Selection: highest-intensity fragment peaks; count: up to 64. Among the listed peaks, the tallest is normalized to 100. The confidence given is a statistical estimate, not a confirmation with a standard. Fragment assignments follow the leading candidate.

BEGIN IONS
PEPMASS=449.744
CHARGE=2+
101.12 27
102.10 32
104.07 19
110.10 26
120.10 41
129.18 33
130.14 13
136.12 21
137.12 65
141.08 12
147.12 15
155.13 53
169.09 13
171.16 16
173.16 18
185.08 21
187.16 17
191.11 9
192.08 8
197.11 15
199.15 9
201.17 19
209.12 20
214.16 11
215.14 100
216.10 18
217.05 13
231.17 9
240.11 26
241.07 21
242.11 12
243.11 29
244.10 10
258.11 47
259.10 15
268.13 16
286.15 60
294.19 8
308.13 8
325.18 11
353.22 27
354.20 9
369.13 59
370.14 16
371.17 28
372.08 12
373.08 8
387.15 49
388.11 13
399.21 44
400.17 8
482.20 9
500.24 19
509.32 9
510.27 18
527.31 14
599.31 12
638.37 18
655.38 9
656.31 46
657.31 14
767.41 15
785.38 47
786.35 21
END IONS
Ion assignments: 104.07 imm. M; 137.12 y1-18; 155.13 y1; 215.14 a2; 243.11 b2; 268.13 y2-18; 286.15 y2; 399.21 y3; 400.17 y3 iso1; 482.20 b4-18; 500.24 b4; 510.27 y4-17; 527.31 y4; 638.37 y5-18; 656.31 y5; 657.31 y5 iso1; 767.41 y6-18; 785.38 y6; 786.35 y6 iso1
Interpretation: LEEQLMK(+8.01)
Certainty: 99%
Mods: a heavy SILAC label on K7
Formula: C32[13C]6H67N7[15N]2O13S
Calculated mass: 897.4721 Da
Bonds covered: 6 of 6
From protein: DNA topoisomerase 1 (TOP1, P11387)
Position in protein: 694-700
Neutral mass: 897.473 Da
Residues the ladder does not order: none

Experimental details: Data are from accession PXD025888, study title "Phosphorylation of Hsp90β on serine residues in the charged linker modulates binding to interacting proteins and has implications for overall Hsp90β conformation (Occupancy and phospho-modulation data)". The sample originates from Homo sapiens. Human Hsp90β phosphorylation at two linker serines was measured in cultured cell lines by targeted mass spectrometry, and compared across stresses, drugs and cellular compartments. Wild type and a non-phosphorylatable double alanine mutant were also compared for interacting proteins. The instrument in this experiment was Orbitrap Fusion. Fragments were measured at unit resolution, so match them within 0.5 m/z.